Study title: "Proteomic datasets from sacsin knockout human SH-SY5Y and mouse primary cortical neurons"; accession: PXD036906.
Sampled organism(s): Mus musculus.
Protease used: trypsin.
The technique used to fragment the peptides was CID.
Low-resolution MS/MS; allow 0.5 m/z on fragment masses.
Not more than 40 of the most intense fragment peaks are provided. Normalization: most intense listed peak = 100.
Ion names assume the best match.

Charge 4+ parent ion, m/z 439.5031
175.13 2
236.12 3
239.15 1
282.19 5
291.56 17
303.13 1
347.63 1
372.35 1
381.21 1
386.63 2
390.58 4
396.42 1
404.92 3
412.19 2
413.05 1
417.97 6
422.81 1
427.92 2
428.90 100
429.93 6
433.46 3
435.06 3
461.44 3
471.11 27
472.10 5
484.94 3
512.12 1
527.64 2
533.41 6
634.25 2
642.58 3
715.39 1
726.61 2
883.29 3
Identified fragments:
mz,ion
471.11,y4
236.12,y4(2+)
883.29,y8
291.56,b3(3+)
428.90,b7(3+)
435.06,precursor-H2O(4+)
472.10,y4 iso1
Peptide matches:
* [TMT6plex]-RK[TMT6plex]EPAEDPAQR [very high]
Mods: a TMT 6/10/11-plex tag on the N-terminus and a TMT 6/10/11-plex tag on K2; Elemental formula: C69[13C]8H129N21[15N]2O23; Monoisotopic mass: 1753.9841 Da; Precursor mass error: -0.4 ppm; Bond coverage: 2 of 10; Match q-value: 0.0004; Taxon: Mus musculus; Precursor neutral mass: 1753.983 Da; Residues the ladder does not order: R1-E3, P4-D7, P8-R11